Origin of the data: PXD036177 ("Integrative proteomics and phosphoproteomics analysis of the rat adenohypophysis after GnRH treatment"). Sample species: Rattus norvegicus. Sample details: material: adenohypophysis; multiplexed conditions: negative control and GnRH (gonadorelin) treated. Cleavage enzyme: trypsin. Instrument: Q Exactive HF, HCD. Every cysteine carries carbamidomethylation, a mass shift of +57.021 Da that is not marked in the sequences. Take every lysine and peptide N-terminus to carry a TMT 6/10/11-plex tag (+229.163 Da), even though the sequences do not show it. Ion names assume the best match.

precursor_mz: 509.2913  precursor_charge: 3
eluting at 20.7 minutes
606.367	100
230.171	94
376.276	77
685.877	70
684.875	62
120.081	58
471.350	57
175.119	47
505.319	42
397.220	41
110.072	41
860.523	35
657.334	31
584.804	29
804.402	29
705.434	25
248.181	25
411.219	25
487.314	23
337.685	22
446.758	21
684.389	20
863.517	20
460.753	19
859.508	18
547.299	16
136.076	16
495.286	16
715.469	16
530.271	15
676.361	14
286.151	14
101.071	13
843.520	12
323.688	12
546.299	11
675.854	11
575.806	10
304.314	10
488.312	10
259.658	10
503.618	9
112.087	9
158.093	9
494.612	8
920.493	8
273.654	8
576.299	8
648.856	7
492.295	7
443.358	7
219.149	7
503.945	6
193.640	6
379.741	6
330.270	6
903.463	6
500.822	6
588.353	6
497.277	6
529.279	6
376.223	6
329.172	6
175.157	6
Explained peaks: y3 (606.37), tag ion (230.17), y1 (376.28), immonium F (120.08), y2 (505.32), b3-NH3 (657.33), b4-NH3 (804.40), y4 (705.43), b4++ (411.22), y2-H2O (487.31), b3++ (337.69), b5++ (460.75), immonium Q (101.07), b2 (546.30), prec-NH3+++ (503.62), immonium R-NH3 (112.09), b5 (920.49), b2++ (273.65), b1++ (193.64), b5-NH3 (903.46), y3-H2O (588.35), b2-NH3 (529.28), b3-NH3++ (329.17)
Leading candidate: RCQFVTEK [high]
Chemical formula: C61[13C]8H114N16[15N]2O18S
Precursor error: +2.1 ppm
Explained intensity: 45%
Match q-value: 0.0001
Protein match: Fructose-bisphosphate aldolase C (Aldoc, P09117)